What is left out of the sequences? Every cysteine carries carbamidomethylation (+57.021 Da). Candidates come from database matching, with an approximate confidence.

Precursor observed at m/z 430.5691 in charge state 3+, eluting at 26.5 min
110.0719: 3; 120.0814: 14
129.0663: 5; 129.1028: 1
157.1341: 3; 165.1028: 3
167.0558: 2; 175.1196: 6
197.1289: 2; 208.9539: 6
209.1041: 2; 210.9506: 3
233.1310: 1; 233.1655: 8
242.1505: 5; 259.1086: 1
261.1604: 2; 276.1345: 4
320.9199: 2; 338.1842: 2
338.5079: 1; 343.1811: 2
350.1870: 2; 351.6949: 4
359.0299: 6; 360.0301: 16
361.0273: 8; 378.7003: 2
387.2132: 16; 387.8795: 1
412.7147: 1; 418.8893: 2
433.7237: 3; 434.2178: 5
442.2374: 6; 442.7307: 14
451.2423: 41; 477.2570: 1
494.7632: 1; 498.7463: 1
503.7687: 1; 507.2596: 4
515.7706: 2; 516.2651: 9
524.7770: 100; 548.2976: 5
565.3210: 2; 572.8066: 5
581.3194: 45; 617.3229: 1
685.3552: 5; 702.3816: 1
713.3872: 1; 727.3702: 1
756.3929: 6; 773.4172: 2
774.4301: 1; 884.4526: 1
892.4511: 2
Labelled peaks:
175.1196 → y(1) +R
338.1842 → y(2) +Y
565.3210 → y(4) +AR
702.3816 → y(5) +H
351.6949 → y(5)^2
773.4172 → y(6) +A
387.2132 → y(6)^2
451.2423 → y(7)^2 +Q
524.7770 → y(8)^2 +F
350.1870 → y(8)^3
581.3194 → y(9)^2 +L
387.8795 → y(9)^3
129.0663 → b(2) +GA
242.1505 → b(3) +L
477.2570 → y(3)-17
548.2976 → y(4)-17
685.3552 → y(5)-17
343.1811 → y(5)-17^2
756.3929 → y(6)-17
378.7003 → y(6)-17^2
884.4526 → y(7)-17
442.7307 → y(7)-17^2
516.2651 → y(8)-17^2
572.8066 → y(9)-17^2
209.1041 → internal AH
233.1655 → internal LF-28
261.1604 → internal LF
276.1345 → internal FQ
110.0719 → immonium H
120.0814 → immonium F
Call: GALFQAHARYR (prob. 0.99)
Modifications: none | Formula: C58H88N20O14 | Monoisotopic mass: 1288.6789 Da | Precursor mass error: +5.1 ppm | Matched intensity: 78% | Observed mass: 1288.685 Da | Residues whose order the peaks leave open: G1-A2, A8-R9

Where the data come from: Species sampled: Homo sapiens. Enzymatic digestion was performed using trypsin. Fragmentation mode: HCD.